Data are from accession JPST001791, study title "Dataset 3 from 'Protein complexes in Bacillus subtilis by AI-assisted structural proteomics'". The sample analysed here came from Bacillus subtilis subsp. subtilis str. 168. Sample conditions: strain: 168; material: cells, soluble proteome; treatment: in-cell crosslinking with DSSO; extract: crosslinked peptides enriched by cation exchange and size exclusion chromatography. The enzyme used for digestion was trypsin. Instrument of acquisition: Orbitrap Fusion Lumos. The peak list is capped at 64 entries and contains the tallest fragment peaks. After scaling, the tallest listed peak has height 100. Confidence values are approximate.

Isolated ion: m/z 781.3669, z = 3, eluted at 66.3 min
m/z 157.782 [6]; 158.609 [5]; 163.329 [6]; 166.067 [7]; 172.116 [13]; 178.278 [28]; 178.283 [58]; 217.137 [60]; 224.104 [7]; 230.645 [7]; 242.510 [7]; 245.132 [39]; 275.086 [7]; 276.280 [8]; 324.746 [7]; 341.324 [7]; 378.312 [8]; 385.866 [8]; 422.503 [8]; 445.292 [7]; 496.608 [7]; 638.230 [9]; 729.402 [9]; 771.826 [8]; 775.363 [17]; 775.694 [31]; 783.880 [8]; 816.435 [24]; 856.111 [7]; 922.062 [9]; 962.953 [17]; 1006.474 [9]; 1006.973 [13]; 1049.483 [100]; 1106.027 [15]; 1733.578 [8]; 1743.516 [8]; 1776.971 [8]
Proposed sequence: MLSSDEIESYEEISGHGIFAK
Assignment confidence: 0.90
Other contenders: n/a
Modified residues: none
Molecular formula: C102H156N24O37S
Explained intensity: 50%
Backbone bonds with an ion: 5 of 20
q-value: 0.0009
Order not fixed by the main ion series: S3-I7, E8-I13, G15-K21
What each peak is: a2 217.137, b2 245.132, y7 729.402, p-18^3 775.363, p-17^3 775.694, y14^2 783.880, y8 816.435, y19^2 1049.483, y20^2 1106.027